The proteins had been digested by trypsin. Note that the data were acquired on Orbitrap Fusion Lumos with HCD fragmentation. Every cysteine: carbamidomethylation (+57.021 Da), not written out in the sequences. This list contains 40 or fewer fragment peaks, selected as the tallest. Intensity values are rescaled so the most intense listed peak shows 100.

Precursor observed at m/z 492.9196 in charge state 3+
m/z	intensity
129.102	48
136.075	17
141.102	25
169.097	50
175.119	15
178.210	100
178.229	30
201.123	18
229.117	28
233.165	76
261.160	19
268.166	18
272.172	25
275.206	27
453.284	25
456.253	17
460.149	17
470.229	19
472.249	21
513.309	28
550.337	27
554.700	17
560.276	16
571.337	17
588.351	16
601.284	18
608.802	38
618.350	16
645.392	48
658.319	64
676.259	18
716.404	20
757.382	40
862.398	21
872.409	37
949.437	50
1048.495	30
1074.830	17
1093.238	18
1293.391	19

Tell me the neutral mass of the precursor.
1475.737 Da, calculated as (m/z − 1.00728) × 3.

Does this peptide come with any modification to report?
Yes. On the peptide: a diglycine remnant of ubiquitin on K11.

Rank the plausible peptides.
FLPAVSDENSK[GG]R [99%]

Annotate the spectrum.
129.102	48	unassigned
136.075	17	unassigned
141.102	25	unassigned
169.097	50	unassigned
175.119	15	y1
178.210	100	unassigned
178.229	30	unassigned
201.123	18	unassigned
229.117	28	unassigned
233.165	76	a2
261.160	19	b2
268.166	18	internal PAV
272.172	25	unassigned
275.206	27	unassigned
453.284	25	unassigned
456.253	17	unassigned
460.149	17	unassigned
470.229	19	internal PAVSD
472.249	21	unassigned
513.309	28	unassigned
550.337	27	unassigned
554.700	17	unassigned
560.276	16	y9++
571.337	17	unassigned
588.351	16	unassigned
601.284	18	unassigned
608.802	38	y10++
618.350	16	unassigned
645.392	48	unassigned
658.319	64	unassigned
676.259	18	unassigned
716.404	20	unassigned
757.382	40	unassigned
862.398	21	y6
872.409	37	unassigned
949.437	50	y7
1048.495	30	y8
1074.830	17	unassigned
1093.238	18	unassigned
1293.391	19	unassigned